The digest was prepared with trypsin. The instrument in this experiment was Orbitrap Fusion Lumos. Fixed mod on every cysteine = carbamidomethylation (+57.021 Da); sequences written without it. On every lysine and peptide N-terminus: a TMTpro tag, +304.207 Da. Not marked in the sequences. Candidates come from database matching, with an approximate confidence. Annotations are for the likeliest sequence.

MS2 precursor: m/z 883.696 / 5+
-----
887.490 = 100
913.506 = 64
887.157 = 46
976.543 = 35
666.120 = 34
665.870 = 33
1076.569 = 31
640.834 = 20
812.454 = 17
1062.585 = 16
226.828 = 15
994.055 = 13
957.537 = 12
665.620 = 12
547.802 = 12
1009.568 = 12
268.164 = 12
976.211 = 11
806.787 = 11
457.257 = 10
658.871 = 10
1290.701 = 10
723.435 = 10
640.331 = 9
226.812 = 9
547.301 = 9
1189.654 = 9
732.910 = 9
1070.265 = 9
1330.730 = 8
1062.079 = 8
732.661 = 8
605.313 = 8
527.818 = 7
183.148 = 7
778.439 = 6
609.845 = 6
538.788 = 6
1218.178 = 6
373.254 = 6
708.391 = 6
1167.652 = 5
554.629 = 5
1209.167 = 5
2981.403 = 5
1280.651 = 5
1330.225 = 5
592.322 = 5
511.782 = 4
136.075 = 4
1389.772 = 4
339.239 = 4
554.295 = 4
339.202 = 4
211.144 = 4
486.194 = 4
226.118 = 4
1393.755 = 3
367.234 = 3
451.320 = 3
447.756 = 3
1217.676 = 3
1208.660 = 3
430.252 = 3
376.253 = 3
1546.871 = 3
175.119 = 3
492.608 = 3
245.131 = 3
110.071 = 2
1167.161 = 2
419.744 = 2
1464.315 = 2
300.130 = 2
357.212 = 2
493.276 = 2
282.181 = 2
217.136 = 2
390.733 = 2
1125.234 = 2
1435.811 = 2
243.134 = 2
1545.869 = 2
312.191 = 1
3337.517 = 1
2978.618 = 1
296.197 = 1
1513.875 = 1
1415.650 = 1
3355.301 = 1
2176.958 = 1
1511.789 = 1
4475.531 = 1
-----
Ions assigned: 175.12 y1 +R; 373.25 y3 +VV; 913.51 y9; 457.26 y9^2+; 1076.57 y10 +Y; 538.79 y10^2+; 1189.65 y11 +I; 1290.70 y12 +T; 1389.77 y13 +V; 1545.87 y15 +GV; 527.82 b7^2+; 430.25 b9^3+ +PH; 554.30 b13^3+; 1062.08 b17^2+; 708.39 b17^3+; 1167.16 b19^2+ +PI; 778.44 b19^3+; 1217.68 b20^2+ +T; 1330.23 b22^2+ +PQ; 887.16 b22^3+; 976.21 b25^3+ +PIG; 1208.66 b20-H2O^2+; 1209.17 b20-NH3^2+; 183.15 PI-CO internal; 211.14 PI internal; 226.12 PQ internal; 243.13 EL internal; 268.16 PIG internal; 312.19 PIT internal; 339.20 QPI internal; 357.21 GVVT internal; 367.23 PIGV internal; 493.28 PQPIG internal; 110.07 imm(H); 136.08 imm(Y); 554.63 b13^3+ isotope; 887.49 b22^3+ isotope; 976.54 b25^3+ isotope; 1062.59 b17^2+ isotope; 1167.65 b19^2+ isotope; 1218.18 b20^2+ isotope; 1330.73 b22^2+ isotope; 1546.87 y15 isotope
Peptide candidates:
  RLNTPPAPHGEGELIVHPITPQPIGVVTIYPGISADVVR (fairly confident, 90%)
Mods: only the fixed ones
Molecular formula: C195[13C]7H326N52[15N]2O56
Monoisotopic mass: 4413.4497 Da
Intensity explained: 58%
Bond coverage: 16 of 38
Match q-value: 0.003
Neutral mass: 4413.444 Da